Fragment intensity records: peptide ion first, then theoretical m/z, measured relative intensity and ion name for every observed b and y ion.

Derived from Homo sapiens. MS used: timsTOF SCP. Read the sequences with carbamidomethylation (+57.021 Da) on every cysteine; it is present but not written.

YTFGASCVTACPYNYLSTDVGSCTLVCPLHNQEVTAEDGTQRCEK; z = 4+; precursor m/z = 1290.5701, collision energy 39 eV
276.155 <77> y2; 412.187 <65> b3; 439.711 <53> y7^2; 469.208 <55> b4; 540.245 <66> b5; 627.277 <100> b6; 787.308 <74> b7; 886.376 <86> b8; 951.424 <62> y16^2; 987.424 <56> b9
1058.461 <57> b10; 1218.492 <35> b11; 1293.108 <47> y22^2; 1294.569 <22> y11; 1445.150 <45> y25^2

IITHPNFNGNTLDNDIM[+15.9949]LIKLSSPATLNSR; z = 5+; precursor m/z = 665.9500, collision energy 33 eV
376.194 <56> y3; 465.282 <62> b4; 489.278 <68> y4; 497.759 <100> b9^2; 590.326 <50> y5; 605.304 <69> b11^2; 661.363 <20> y6; 676.378 <51> b6; 758.416 <44> y7; 773.935 <72> y14^2
845.448 <59> y8; 1045.564 <18> y10

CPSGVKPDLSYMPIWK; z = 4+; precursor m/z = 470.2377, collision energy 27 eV
333.192 <100> y2; 402.144 <23> b4; 446.276 <41> y3; 501.213 <43> b5; 521.255 <9> b10^2; 543.329 <56> y4; 629.308 <22> b6; 674.369 <78> y5

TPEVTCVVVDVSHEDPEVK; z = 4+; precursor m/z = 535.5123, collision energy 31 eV
246.181 <73> y2; 328.150 <32> b3; 427.206 <58> y7^2; 427.219 <100> b4; 472.277 <67> y4; 528.266 <73> b5; 577.770 <93> y10^2; 587.304 <57> y5; 688.297 <82> b6; 716.346 <55> y6
787.365 <10> b7; 940.437 <60> y8

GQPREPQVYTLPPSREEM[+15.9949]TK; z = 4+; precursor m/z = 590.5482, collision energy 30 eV
545.763 <72> y9^2; 602.306 <38> y10^2; 652.829 <100> y11^2; 734.361 <43> y12^2; 793.395 <5> b7; 1090.520 <14> y9

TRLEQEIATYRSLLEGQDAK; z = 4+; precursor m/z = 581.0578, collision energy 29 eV
471.256 <70> b8^2; 500.283 <64> b4; 518.257 <60> y5; 628.341 <100> b5; 640.336 <55> y11^2; 647.299 <99> y6; 690.859 <38> y12^2; 726.378 <78> y13^2; 757.384 <59> b6; 760.384 <64> y7
781.420 <55> b13^2; 782.920 <73> y14^2; 847.441 <61> y15^2; 941.505 <48> b8; 960.500 <65> y9

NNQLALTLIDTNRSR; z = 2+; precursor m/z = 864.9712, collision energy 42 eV
262.151 <78> y2; 357.152 <29> b3; 470.236 <100> b4; 541.273 <23> b5; 633.343 <65> y5; 654.357 <33> b6; 748.370 <22> y6; 755.405 <26> b7; 861.454 <42> y7; 868.489 <29> b8
974.538 <29> y8; 1075.585 <37> y9; 1259.707 <22> y11

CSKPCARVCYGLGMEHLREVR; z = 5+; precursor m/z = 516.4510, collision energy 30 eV
248.070 <7> b2; 274.187 <5> y2; 336.711 <13> y5^2; 376.165 <8> b3; 403.230 <10> y3; 405.241 <14> y6^2; 430.697 <9> b7^2; 469.762 <27> y7^2; 480.231 <6> b8^2; 535.282 <25> y8^2
560.246 <40> b9^2; 563.793 <100> y9^2; 620.335 <11> y10^2; 641.778 <9> b10^2; 648.846 <11> y11^2; 670.289 <10> b11^2; 726.831 <12> b12^2; 730.377 <4> y12^2

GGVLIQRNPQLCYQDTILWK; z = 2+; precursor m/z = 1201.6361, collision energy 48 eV
446.276 <85> y3; 559.360 <75> y4; 660.408 <76> y5; 724.446 <100> b7; 838.489 <87> b8; 1176.685 <88> b11; 1336.715 <78> b12

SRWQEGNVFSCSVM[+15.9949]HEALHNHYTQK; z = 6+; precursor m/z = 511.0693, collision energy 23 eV
244.140 <48> b2; 376.219 <65> y3; 479.230 <100> b8^2; 520.767 <26> y8^2; 558.278 <72> b4; 855.904 <69> y14^2; 858.385 <58> b7; 927.443 <56> y7

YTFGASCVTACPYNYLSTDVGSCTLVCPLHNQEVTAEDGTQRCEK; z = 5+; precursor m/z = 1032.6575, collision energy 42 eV
540.245 <100> b5; 627.277 <46> b6; 878.415 <44> y7; 886.376 <28> b8; 987.424 <98> b9; 1056.492 <68> y18^2; 1058.461 <62> b10; 1136.508 <85> y19^2; 1186.042 <13> y20^2; 1218.492 <55> b11
1445.150 <49> y25^2

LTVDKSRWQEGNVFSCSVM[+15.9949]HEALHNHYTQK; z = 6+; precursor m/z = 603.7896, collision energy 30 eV
429.234 <30> b4; 464.225 <60> y7^2; 520.767 <68> y8^2; 557.804 <59> b9^2; 644.361 <62> b6; 650.836 <79> b11^2; 676.341 <41> y5; 689.337 <44> y11^2; 707.857 <60> b12^2; 757.392 <62> b13^2
762.854 <87> y12^2; 790.384 <70> y6; 812.388 <56> y13^2; 830.926 <100> b14^2

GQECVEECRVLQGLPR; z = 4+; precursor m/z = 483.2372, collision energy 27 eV
272.172 <58> y2; 342.214 <67> y6^2; 442.277 <100> y4; 475.161 <48> b4; 549.814 <52> y9^2; 570.336 <65> y5; 614.335 <98> y10^2; 678.856 <61> y11^2; 683.420 <62> y6; 703.272 <55> b6
728.390 <77> y12^2; 808.406 <52> y13^2

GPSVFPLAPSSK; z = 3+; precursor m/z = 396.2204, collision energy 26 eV
321.177 <63> y3; 341.182 <72> b4; 418.230 <57> y4; 489.267 <100> y5; 585.303 <75> b6; 602.351 <87> y6; 699.404 <13> y7